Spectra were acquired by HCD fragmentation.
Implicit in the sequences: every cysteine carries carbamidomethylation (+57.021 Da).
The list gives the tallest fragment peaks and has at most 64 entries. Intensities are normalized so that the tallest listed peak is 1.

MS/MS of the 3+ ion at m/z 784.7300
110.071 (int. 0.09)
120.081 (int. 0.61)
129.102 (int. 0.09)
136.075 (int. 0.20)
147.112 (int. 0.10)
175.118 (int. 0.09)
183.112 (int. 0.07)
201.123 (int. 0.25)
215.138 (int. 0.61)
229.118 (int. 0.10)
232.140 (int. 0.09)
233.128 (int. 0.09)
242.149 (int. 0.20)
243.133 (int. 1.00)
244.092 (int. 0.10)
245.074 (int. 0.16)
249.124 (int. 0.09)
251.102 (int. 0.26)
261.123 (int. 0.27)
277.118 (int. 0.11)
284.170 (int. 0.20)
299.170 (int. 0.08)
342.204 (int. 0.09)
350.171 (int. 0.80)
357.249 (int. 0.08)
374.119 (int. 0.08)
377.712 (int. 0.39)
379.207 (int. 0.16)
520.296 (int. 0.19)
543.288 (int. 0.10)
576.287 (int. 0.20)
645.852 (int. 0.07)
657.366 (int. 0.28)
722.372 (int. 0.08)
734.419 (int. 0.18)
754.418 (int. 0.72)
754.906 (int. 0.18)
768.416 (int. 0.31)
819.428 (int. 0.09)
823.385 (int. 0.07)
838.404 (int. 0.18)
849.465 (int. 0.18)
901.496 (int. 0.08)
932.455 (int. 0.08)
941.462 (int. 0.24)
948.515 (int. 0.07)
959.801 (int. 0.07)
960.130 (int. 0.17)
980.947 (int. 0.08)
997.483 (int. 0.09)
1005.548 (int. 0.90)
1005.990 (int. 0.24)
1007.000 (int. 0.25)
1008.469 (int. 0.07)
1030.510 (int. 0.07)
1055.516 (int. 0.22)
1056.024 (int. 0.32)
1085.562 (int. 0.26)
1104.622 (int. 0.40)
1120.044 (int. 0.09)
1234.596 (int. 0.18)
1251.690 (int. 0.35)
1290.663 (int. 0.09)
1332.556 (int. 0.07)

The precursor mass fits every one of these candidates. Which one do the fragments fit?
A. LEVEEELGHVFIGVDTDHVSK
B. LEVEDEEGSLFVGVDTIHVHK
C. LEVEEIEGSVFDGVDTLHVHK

B; LEVEDEEGSLFVGVDTIHVHK. The b and y ion matches total 7 for A, 17 for B and 13 for C.

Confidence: almost certain
Peak labels: 243.133 (b2+); 1005.548 (y9+); 120.081 (imm F); 215.138 (a2+); 1104.622 (y10+); 1251.690 (y11+); 1056.024 (y19++ 13C); 201.123 (internal SL); 941.462 (y17++); 1005.990 (y18++); 1055.516 (y19++); 284.170 (y2+); 520.296 (y4+); 754.906 (y14++); 734.419 (y6+); 849.465 (y7+); 245.074 (internal ED); 147.112 (y1+); 229.118 (internal EV); 1120.044 (y20++); 819.428 (y15++); 110.071 (imm H); 129.102 (y1-H2O+); 997.483 (y18-NH3++); 342.204 (b3+); 932.455 (y17-H2O++); 374.119 (internal EDE); 948.515 (y8+); 183.112 (internal SL-H2O)